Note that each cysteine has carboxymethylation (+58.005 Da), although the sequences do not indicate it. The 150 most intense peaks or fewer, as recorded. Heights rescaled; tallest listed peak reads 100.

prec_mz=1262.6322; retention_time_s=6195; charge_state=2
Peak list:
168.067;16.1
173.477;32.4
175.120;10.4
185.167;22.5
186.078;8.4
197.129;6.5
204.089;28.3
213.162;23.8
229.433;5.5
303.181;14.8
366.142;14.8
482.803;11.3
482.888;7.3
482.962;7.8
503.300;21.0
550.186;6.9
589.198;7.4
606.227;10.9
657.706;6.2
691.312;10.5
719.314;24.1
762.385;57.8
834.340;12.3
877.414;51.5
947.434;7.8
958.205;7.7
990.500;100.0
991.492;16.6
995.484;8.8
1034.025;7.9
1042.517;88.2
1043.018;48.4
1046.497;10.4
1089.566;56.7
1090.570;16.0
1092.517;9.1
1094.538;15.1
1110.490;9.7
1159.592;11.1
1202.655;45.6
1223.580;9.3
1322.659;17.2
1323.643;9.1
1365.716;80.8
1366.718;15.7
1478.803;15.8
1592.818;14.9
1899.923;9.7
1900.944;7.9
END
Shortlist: {"IVLDPSGSM[Dioxidation]NIYLVLDGSDSIGAR": 0.85}
Mods: dioxidation on M9; Chemical formula: C108H178N28O39S; Precursor error: -1.1 ppm; Matched intensity: 69%
Assigned peaks:
175.120: y1
185.167: a2
213.162: b2
303.181: y3
503.300: y5
606.227: internal-PSGSM[Dioxidation]N
762.385: y8
877.414: y9
990.500: y10
1042.517: y20^2+
1043.018: y20^2+ isotope
1046.497: b10
1089.566: y11
1090.570: y11 isotope
1159.592: b11
1202.655: y12
1322.659: b12
1365.716: y13
1366.718: y13 isotope
1478.803: y14
1899.923: y18

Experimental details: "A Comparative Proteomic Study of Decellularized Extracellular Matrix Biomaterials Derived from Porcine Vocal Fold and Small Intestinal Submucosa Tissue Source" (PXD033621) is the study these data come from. In terms of species, the sample is from Sus scrofa. The sample: material: small intestinal submucosa; treatment: decellularized (commercial). Peptides were generated by digestion with trypsin. Recorded on Orbitrap Fusion.